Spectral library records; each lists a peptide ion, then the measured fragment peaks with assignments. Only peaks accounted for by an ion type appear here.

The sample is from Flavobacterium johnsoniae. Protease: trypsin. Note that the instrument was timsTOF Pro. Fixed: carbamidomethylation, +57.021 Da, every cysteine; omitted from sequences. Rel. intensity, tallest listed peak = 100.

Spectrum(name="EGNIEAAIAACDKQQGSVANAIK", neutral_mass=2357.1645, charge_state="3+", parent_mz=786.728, ions={
    260.19: (4, "y2+"),
    283.10: (9, "b3-H2O+"),
    301.11: (14, "b3+"),
    357.18: (3, "internal NIE"),
    385.21: (4, "internal IEAA"),
    396.19: (12, "b4-H2O+"),
    414.20: (12, "b4+"),
    508.27: (5, "y10++"),
    525.22: (19, "b5-H2O+"),
    572.32: (4, "y11++"),
    596.26: (26, "b6-H2O+"),
    597.25: (4, "b6-NH3+"),
    614.28: (11, "b6+"),
    615.38: (5, "y6+"),
    629.84: (7, "y12++"),
    667.30: (12, "b7-H2O+"),
    668.29: (11, "b7-NH3+"),
    745.38: (10, "y14++"),
    745.87: (14, "y14++ isotope"),
    772.39: (5, "y15-NH3++"),
    780.39: (11, "b8-H2O+"),
    781.37: (10, "b8-NH3+"),
    798.40: (5, "b8+"),
    800.38: (5, "b15++"),
    864.43: (5, "y17-NH3++"),
    869.44: (11, "b9+"),
    887.51: (5, "y9+"),
    1029.53: (7, "y20++"),
    1418.71: (29, "y13+"),
    1560.77: (64, "y15+"),
    1673.86: (49, "y16+"),
    1744.90: (50, "y17+"),
    1815.94: (86, "y18+"),
    1944.99: (100, "y19+"),
    2172.14: (8, "y21+"),
    2358.17: (88, "precursor+")
})
Certainty: high

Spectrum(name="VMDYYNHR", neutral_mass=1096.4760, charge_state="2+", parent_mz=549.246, ions={
    295.15: (3, "y4++"),
    312.18: (5, "y2+"),
    328.14: (4, "b3-H2O+"),
    346.14: (8, "b3+"),
    409.19: (4, "y3-NH3+"),
    410.14: (4, "internal MDY"),
    426.22: (10, "y3+"),
    589.29: (9, "y4+"),
    752.35: (28, "y5+"),
    850.35: (2, "y6-NH3+"),
    867.37: (100, "y6+"),
    998.41: (35, "y7+")
})
Certainty: high